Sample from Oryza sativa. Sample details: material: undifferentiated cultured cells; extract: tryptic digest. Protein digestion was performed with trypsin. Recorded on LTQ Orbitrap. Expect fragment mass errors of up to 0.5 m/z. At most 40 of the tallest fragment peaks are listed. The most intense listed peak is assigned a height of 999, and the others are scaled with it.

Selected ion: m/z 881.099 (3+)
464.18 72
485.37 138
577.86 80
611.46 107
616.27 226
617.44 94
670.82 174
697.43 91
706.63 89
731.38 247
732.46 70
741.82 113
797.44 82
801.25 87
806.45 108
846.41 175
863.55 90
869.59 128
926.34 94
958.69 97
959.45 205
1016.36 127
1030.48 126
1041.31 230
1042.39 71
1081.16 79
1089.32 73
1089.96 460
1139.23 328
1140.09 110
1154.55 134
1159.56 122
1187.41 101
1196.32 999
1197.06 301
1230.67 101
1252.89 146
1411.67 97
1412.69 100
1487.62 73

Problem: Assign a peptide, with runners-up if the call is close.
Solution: HLNVFDEADIDAAAEALDDMPIKK
Conf.: confident, 99%

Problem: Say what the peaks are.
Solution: 485.37 y4+, 616.27 y5+, 731.38 y6+, 846.41 y7+, 959.45 y8+, 1030.48 y9+, 1159.56 y10+, 1230.67 y11+, 1487.62 y14+, 801.25 y15++, 958.69 y18++, 1016.36 y19++, 1089.96 y20++, 1139.23 y21++, 1196.32 y22++, 1252.89 y23++, 464.18 b4+, 926.34 b8+, 1041.31 b9+, 1154.55 b10+, 577.86 b10++, 670.82 b12++, 1411.67 b13+, 706.63 b13++, 741.82 b14++, 806.45 b15++, 697.43 b13-H2O++, 797.44 b15-H2O++, 617.44 y5+ iso1, 732.46 y6+ iso1, 1042.39 b9+ iso1, 1412.69 b13+ iso1

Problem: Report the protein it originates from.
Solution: Vesicle-fusing ATPase (NSF, Q0DGP6), residues 678 to 701 (other genes whose proteins hold it: 1).

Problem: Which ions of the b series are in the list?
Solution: b4, b8, b9, b10, b12, b13, b14 and b15.

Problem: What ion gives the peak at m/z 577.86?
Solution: The signal at m/z 577.86 is annotated b10++: the first 10 residues (HLNVFDEADI), charge 2+.